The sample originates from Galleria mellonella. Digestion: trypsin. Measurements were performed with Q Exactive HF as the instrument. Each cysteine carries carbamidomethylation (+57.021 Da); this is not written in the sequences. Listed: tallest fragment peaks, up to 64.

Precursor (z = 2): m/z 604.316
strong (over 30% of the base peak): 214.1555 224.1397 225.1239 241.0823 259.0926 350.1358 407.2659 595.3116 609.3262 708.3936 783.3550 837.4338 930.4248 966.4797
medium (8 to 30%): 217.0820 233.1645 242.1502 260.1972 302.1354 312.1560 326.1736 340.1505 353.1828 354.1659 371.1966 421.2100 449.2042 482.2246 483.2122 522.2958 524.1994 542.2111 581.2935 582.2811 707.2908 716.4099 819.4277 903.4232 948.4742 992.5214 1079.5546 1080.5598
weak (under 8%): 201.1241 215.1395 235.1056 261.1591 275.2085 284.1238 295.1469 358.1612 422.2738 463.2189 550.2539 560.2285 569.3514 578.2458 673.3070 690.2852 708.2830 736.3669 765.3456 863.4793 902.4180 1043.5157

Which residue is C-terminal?
Residue: lysine (K).

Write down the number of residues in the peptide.
10 residues.

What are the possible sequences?
1. QLEEVSDFIK (almost certain)

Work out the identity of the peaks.
  260.20 y2
  407.27 y3
  522.30 y4
  609.33 y5
  708.39 y6
  837.43 y7
  966.48 y8
  1079.55 y9
  242.15 b2
  371.20 b3
  819.43 y7-H2O
  948.47 y8-H2O
  224.14 b2-H2O
  225.12 b2-NH3
  353.18 b3-H2O
  354.17 b3-NH3
  482.22 b4-H2O
  483.21 b4-NH3
  581.29 b5-H2O
  582.28 b5-NH3
  783.36 b7-H2O
  930.42 b8-H2O
  214.16 a2
  595.31 precursor-H2O++
  233.16 FI-CO internal
  241.08 EE-H2O internal
  259.09 EE internal
  261.16 FI internal
  284.12 VSD-H2O internal
  302.14 VSD internal
  340.15 EEV-H2O internal
  350.14 SDF internal
  358.16 EEV internal
  449.20 VSDF internal
  463.22 SDFI internal
  1080.56 y9 isotope